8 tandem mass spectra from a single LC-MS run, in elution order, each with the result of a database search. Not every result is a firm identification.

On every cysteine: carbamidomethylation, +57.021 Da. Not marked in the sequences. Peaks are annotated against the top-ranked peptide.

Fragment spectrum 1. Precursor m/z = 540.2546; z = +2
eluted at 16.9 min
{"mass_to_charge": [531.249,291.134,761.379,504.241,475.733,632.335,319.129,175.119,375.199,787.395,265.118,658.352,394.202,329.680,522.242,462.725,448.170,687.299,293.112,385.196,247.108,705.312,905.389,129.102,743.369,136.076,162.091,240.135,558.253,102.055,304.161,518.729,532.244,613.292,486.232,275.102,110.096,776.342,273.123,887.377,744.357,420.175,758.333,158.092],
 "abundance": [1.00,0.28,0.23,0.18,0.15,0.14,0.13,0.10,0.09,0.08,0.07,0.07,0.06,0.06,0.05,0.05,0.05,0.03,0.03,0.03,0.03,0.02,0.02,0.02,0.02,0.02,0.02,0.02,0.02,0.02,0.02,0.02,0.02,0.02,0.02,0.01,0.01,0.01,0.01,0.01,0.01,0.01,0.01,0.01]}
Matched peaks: 531.249 is precursor-H2O 2+ | 291.134 is a2 | 761.379 is y6 | 504.241 is y4 | 632.335 is y5 | 319.129 is b2 | 175.119 is y1 | 375.199 is y3 | 265.118 is internal-YE-CO | 462.725 is y7 2+ | 448.170 is b3 | 687.299 is b5-H2O | 293.112 is internal-YE | 705.312 is b5 | 905.389 is b7 | 743.369 is y6-H2O | 136.076 is Imm-Y | 558.253 is b4-H2O | 102.055 is Imm-E | 304.161 is y2 | 486.232 is y4-H2O | 275.102 is internal-YE-H2O | 776.342 is b6 | 887.377 is b7-H2O | 744.357 is y6-NH3 | 420.175 is a3 | 758.333 is b6-H2O | 158.092 is y1-NH3
Best hit: (+26.02)-EYEKEAER
Confidence: 0.85
Calculated mass: 1078.4931 Da
Observed mass: 1078.495 Da

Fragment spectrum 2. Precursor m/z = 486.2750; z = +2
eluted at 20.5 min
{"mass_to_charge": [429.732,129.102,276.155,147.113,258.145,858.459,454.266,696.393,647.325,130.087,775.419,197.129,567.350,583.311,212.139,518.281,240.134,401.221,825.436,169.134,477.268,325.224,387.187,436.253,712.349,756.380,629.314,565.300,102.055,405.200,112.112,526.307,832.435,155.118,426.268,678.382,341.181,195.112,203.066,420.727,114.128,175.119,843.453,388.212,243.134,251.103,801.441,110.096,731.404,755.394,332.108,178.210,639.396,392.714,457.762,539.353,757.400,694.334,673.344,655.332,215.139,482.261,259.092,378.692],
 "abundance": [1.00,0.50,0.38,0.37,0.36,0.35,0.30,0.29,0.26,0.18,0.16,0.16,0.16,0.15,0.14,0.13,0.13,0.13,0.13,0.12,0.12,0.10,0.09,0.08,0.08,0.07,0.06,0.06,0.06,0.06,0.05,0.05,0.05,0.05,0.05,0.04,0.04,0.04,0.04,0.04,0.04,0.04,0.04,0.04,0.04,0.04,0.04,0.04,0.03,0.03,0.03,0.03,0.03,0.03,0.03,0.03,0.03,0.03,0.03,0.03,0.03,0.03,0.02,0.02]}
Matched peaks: 129.102 is y1-H2O | 276.155 is y2 | 147.113 is y1 | 258.145 is y2-H2O | 454.266 is b4 | 696.393 is b6 | 647.325 is y5 | 130.087 is y1-NH3 | 775.419 is y6 | 197.129 is b2 | 567.350 is b5 | 518.281 is y4 | 825.436 is b7 | 169.134 is a2 | 477.268 is precursor-H2O 2+ | 325.224 is b3 | 387.187 is y3-H2O | 436.253 is b4-H2O | 629.314 is y5-H2O | 102.055 is Imm-E | 405.200 is y3 | 112.112 is a1 | 832.435 is y7 | 426.268 is a4 | 678.382 is b6-H2O | 388.212 is y6 2+ | 243.134 is internal-EI | 539.353 is a5 | 215.139 is internal-EI-CO | 259.092 is internal-EE
Best hit: (+26.02)-IGKEIEEK
Confidence: 0.25
Observed mass: 970.535 Da

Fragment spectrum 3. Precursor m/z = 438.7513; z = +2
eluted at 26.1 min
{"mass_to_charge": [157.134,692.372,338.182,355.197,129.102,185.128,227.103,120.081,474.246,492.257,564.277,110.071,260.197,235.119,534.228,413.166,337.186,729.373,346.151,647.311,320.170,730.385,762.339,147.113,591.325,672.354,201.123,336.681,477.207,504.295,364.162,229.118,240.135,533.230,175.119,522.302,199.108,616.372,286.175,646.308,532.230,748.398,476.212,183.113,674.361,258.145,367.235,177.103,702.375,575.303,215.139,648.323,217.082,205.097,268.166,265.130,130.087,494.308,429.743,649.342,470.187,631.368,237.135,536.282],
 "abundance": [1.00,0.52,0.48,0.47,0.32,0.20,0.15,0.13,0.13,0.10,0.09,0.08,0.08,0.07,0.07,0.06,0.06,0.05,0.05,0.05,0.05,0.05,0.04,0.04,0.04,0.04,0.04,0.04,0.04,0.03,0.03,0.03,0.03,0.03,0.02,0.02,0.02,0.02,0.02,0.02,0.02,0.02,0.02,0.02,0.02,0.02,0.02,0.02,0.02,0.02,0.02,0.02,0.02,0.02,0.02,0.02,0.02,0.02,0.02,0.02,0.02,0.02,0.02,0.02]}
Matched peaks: 157.134 is a2 | 692.372 is y6 | 338.182 is internal-TVH | 355.197 is y3 | 129.102 is y1-H2O | 185.128 is b2 | 474.246 is y4-H2O | 492.257 is y4 | 110.071 is Imm-H | 235.119 is internal-HP | 337.186 is y3-H2O | 346.151 is internal-HPE(-18.01) | 320.170 is internal-TVH-H2O | 730.385 is b7 | 147.113 is y1 | 591.325 is y5 | 201.123 is internal-TV | 504.295 is b5-H2O | 240.135 is y2-H2O | 522.302 is b5 | 286.175 is b3 | 183.113 is internal-TV-H2O | 674.361 is y6-H2O | 258.145 is y2 | 367.235 is b4-H2O | 215.139 is internal-IT | 268.166 is b3-H2O | 130.087 is y1-NH3 | 494.308 is a5 | 429.743 is precursor-H2O 2+ | 237.135 is internal-VH
Best hit: AITVHPE(-18.01)K
Confidence: 0.90
Calculated mass: 875.4865 Da
Observed mass: 875.488 Da

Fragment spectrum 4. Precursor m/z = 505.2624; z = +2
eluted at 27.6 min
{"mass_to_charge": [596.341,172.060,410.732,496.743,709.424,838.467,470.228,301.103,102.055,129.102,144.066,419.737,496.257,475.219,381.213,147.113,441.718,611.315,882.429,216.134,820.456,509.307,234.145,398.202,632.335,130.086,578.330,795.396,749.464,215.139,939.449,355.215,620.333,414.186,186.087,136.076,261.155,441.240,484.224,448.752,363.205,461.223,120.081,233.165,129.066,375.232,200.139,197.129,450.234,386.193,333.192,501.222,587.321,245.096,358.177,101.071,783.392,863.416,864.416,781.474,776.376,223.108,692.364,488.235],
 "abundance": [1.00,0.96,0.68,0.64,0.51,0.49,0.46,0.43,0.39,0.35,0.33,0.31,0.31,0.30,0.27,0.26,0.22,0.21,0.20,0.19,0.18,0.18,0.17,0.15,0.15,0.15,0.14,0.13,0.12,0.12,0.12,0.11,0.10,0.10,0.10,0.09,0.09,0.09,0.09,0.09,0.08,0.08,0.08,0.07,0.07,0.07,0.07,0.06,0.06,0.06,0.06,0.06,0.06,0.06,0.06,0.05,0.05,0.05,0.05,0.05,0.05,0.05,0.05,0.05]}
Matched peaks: 596.341 is y5 | 172.060 is b1 | 410.732 is y7-H2O 2+ | 709.424 is y6 | 838.467 is y7 | 301.103 is b2 | 102.055 is Imm-E | 129.102 is y1-H2O | 144.066 is a1 | 419.737 is y7 2+ | 496.257 is precursor-H2O 2+ | 381.213 is y3 | 147.113 is y1 | 216.134 is y2-H2O | 820.456 is y7-H2O | 509.307 is y4 | 234.145 is y2 | 130.086 is y1-NH3 | 578.330 is y5-H2O | 355.215 is y6 2+ | 414.186 is b3 | 363.205 is y3-H2O | 120.081 is Imm-F | 450.234 is internal-SKFS | 386.193 is a3 | 501.222 is b4 | 863.416 is b7 | 864.416 is b7 iso1 | 776.376 is b6
Best hit: (+42.01)-EEISKFSK
Confidence: 0.90
Calculated mass: 1008.5128 Da
Observed mass: 1008.510 Da

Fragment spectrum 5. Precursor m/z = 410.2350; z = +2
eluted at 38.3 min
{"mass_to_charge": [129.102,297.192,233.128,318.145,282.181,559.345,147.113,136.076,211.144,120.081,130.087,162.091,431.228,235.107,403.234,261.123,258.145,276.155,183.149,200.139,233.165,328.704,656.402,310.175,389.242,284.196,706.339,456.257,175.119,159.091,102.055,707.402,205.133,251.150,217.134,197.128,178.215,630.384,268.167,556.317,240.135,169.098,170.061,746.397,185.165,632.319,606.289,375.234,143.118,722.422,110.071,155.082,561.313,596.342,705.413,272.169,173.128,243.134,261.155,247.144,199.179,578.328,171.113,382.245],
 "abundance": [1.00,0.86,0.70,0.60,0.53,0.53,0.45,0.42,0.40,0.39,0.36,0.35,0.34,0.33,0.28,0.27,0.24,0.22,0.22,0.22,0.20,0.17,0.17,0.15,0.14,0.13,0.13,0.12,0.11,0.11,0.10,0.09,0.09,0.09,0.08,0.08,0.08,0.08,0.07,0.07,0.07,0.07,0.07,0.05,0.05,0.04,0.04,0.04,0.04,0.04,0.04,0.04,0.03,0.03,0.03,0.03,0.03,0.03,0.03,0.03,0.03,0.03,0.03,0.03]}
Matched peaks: 129.102 is y1-H2O | 233.128 is a2 | 318.145 is b3 | 559.345 is y5 | 147.113 is y1 | 136.076 is Imm-Y | 130.087 is y1-NH3 | 162.091 is a1 | 431.228 is b4 | 403.234 is a4 | 261.123 is b2 | 258.145 is y2-H2O | 276.155 is y2 | 389.242 is y3 | 284.196 is internal-GLL | 102.055 is Imm-E | 630.384 is y6
Best hit: (+26.02)-YAGLLEK
Confidence: 0.90
Calculated mass: 818.4538 Da
Observed mass: 818.455 Da

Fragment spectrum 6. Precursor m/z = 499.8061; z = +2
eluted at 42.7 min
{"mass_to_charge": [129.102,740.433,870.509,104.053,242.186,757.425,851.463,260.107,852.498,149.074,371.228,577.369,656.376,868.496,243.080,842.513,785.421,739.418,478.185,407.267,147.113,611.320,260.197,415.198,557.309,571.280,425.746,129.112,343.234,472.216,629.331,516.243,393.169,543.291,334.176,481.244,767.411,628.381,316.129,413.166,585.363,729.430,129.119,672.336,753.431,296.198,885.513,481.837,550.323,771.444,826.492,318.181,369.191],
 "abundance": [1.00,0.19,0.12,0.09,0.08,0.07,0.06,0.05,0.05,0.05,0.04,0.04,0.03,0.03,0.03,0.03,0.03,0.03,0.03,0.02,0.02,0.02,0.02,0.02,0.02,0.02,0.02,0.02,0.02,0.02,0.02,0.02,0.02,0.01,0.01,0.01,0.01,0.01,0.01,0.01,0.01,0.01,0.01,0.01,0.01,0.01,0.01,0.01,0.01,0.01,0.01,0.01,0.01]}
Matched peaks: 129.102 is y1-H2O | 242.186 is b2 | 757.425 is y6 | 852.498 is b7 | 371.228 is b3 | 656.376 is b5 | 868.496 is y7-NH3 | 739.418 is b6 | 147.113 is y1 | 260.197 is y2 | 557.309 is b4 | 343.234 is y3 | 628.381 is y5 | 885.513 is y7
Best hit: IKEWVT(-18.01)LK
Confidence: 0.90
Calculated mass: 997.5961 Da
Observed mass: 997.598 Da

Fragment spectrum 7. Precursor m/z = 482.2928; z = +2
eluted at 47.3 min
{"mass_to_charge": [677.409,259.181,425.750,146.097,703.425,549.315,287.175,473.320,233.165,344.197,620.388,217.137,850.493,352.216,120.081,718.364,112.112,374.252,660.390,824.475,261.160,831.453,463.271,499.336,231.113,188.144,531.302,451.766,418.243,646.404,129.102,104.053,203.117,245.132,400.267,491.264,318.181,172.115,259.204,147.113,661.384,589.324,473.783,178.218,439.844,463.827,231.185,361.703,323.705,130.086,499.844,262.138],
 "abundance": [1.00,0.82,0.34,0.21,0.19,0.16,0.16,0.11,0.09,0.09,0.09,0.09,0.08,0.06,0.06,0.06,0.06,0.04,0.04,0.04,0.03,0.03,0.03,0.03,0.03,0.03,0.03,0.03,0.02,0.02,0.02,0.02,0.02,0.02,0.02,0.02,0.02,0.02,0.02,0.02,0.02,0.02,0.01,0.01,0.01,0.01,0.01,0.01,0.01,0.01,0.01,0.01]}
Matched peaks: nothing assigned
Best hit: no confident match
Observed mass: 962.571 Da

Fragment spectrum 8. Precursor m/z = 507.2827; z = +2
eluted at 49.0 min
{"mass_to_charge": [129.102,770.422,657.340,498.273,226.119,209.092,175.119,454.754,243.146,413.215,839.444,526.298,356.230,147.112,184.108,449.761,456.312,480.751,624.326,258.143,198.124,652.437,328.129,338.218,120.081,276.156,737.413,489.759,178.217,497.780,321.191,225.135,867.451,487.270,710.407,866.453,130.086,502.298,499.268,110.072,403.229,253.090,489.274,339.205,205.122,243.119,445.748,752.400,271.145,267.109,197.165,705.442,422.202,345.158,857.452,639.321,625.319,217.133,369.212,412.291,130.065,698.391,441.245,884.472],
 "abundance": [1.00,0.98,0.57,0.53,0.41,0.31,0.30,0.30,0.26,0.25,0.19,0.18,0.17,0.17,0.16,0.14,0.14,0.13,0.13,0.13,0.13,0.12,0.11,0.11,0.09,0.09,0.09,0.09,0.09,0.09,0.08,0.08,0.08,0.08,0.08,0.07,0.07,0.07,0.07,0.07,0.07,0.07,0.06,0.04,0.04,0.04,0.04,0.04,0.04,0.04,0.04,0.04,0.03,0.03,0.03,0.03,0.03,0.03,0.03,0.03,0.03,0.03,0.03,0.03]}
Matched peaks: 129.102 is y1-H2O | 770.422 is y6 | 657.340 is y5 | 498.273 is precursor-NH3 2+ | 226.119 is b2-NH3 | 243.146 is b2 | 413.215 is y3 | 526.298 is y4 | 356.230 is b3 | 147.112 is y1 | 449.761 is y7 2+ | 258.143 is y2-H2O | 338.218 is b3-H2O | 276.156 is y2 | 737.413 is b6 | 497.780 is precursor-H2O 2+ | 225.135 is b2-H2O | 867.451 is b7 iso1 | 487.270 is b4 | 866.453 is b7 | 130.086 is y1-NH3 | 110.072 is Imm-H | 339.205 is b3-NH3 | 267.109 is internal-HE | 369.212 is b6 2+ | 441.245 is y7-NH3 2+
Best hit: NKLMIHEK at M+1
Confidence: 0.90
Calculated mass: 1011.5535 Da
Observed mass: 1012.551 Da (M+1 peak)

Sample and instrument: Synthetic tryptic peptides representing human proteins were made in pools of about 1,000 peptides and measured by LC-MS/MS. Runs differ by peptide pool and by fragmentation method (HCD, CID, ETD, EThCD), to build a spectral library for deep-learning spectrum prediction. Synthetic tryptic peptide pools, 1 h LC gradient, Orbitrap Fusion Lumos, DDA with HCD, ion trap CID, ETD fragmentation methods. Experimental condition: run type: standard; material: synthetic tryptic peptide pool. How were the ions fragmented? By HCD. Origin: chemical peptide synthesis.